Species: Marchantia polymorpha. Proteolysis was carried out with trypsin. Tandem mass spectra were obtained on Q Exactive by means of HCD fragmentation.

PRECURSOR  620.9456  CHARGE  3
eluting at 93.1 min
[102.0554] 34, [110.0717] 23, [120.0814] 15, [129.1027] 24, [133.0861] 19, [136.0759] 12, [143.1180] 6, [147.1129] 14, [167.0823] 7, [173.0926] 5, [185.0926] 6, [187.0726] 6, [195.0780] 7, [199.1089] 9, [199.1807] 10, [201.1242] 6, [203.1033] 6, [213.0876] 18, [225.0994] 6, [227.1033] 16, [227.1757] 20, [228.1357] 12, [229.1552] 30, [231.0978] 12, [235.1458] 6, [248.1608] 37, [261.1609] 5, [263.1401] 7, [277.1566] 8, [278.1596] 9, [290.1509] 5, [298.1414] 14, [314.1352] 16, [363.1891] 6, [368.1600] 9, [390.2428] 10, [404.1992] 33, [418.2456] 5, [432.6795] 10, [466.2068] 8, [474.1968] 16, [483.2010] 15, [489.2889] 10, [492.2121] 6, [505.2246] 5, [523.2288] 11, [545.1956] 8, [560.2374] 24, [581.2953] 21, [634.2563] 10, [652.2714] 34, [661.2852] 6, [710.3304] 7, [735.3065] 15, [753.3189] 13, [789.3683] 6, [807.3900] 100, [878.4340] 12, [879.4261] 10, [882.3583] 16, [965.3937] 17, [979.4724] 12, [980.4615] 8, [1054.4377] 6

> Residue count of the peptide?
Residues: 18.

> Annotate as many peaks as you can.
y1 +K	147.1129
y2 +T	248.1608
y3 +D	363.1891
y5 +AF	581.2953
y6 +E	710.3304
y7 +P	807.3900
y7(2+)	404.1992
y8 +A	878.4340
y9 +T	979.4724
b2 +HS	225.0994
b5 +GPS	466.2068
b6 +G	523.2288
b7 +E	652.2714
b8 +T	753.3189
b9 +E	882.3583
b10(2+) +T	492.2121
b11 +A	1054.4377
y1-H2O	129.1027
y3-H2O(2+)	173.0926
b7-H2O	634.2563
b8-H2O	735.3065
b8-H2O(2+)	368.1600
b9-H2O(2+)	432.6795
b10-H2O	965.3937
b10-H2O(2+)	483.2010
internal-PS-H2O	167.0823
internal-PS	185.0926
internal-GE	187.0726
internal-PE-CO	199.1089
internal-ET-CO	203.1033
internal-ET-H2O	213.0876
internal-PE	227.1033
internal-ET	231.0978
internal-APE	298.1414
internal-PEAFD	560.2374
internal-PEAFDT	661.2852
imm. E	102.0554
imm. H	110.0717
imm. F	120.0814

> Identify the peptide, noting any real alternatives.
* HSGPSGETETAPEAFDTK, 0.99

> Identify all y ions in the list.
y1, y2, y3, y5, y6, y7, y8 and y9.

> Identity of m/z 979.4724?
m/z 979.4724, ion y9, the last 9 residues (TAPEAFDTK), charge 1+.